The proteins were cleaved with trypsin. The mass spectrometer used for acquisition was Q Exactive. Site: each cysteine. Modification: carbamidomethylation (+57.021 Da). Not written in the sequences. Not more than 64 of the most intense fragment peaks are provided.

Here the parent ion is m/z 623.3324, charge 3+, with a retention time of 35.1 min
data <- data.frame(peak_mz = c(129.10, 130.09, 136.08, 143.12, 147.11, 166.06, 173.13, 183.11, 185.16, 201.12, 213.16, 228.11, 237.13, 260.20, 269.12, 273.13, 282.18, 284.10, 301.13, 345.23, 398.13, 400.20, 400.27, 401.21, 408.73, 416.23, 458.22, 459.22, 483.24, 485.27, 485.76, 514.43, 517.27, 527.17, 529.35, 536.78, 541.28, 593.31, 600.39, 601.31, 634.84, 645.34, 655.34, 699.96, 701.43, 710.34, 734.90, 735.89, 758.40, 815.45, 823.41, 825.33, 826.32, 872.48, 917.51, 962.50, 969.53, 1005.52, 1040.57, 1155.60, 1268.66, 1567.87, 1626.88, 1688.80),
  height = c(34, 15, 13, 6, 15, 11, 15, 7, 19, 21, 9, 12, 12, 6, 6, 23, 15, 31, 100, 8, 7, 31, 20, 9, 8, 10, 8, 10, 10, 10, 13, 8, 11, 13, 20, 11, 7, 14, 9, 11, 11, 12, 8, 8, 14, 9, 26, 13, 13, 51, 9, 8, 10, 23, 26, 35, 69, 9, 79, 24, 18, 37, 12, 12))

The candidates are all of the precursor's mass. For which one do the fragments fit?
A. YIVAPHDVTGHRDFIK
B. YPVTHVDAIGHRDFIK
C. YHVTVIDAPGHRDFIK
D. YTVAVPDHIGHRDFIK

Answer: C

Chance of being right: 99%
Fragment assignments: {"y1-H2O": 129.10, "y1-NH3": 130.09, "imm(Y)": 136.08, "y1": 147.11, "VT-CO internal": 173.13, "VT-H2O internal": 183.11, "VI-CO internal": 185.16, "VT internal": 201.12, "VI internal": 213.16, "HV internal": 237.13, "y2": 260.20, "a2": 273.13, "b2": 301.13, "b3": 400.20, "b4-H2O": 483.24, "y8(2+)": 485.27, "y11(2+)": 634.84, "y13(2+)": 734.90, "y6": 815.45, "y7": 872.48, "y8": 969.53, "y9": 1040.57, "y10": 1155.60, "y11": 1268.66, "y14": 1567.87}